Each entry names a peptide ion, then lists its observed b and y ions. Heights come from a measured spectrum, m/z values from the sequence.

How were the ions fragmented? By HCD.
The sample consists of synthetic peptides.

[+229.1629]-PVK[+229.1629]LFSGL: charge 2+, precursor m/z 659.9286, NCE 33
132.102 2 y1
189.123 2 y2
276.155 4 y3
426.291 12 b2
448.820 48 b4(2+)
522.354 100 b5(2+)
565.871 72 b6(2+)
594.381 42 b7(2+)
783.549 5 b3
893.566 17 y6
896.633 4 b4
992.634 6 y7

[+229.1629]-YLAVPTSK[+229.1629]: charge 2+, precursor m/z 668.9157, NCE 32
376.276 6 y1
393.234 24 b1
463.308 6 y2
506.318 22 b2
564.355 3 y3
577.355 53 b3
661.408 100 y4
676.423 56 b4
760.477 16 y5
831.514 16 y6
874.524 2 b6
944.598 13 y7

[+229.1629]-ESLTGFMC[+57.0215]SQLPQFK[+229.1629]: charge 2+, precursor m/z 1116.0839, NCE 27
359.213 14 b1
376.276 35 y1
446.245 10 b2
523.344 12 y2
559.329 14 b3
651.403 4 y3
660.377 15 b4
717.398 11 b5
748.456 100 y4
861.540 10 y5
864.466 13 b6
995.507 8 b7
1155.538 4 b8
1242.570 4 b9
1367.701 3 y9
1370.628 6 b10
1483.712 11 b11

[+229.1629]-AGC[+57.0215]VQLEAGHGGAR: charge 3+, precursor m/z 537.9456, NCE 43
175.119 11 y1
249.133 13 y5(2+)
277.643 5 y6(2+)
301.207 6 b1
303.178 4 y3
313.162 4 y7(2+)
358.229 13 b2
360.199 26 y4
497.258 9 y5
498.254 2 y10(2+)
518.259 100 b3
554.279 22 y6
617.328 38 b4
625.316 35 y7
745.386 34 b5
754.359 27 y8
858.471 3 b6
867.443 15 y9
987.513 3 b7
995.502 2 y10
1058.550 1 b8

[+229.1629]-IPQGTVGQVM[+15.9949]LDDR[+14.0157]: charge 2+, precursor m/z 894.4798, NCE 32
189.135 23 y1
304.162 36 y2
343.254 100 b1
440.307 2 b2
568.366 3 b3
625.387 3 b4
723.356 19 y13(2+)
726.435 2 b5
825.503 4 b6
963.456 6 y8
1010.583 6 b8
1062.525 2 y9
1109.652 4 b9
1220.594 3 y11
1445.705 38 y13
1484.798 5 b12
1599.825 4 b13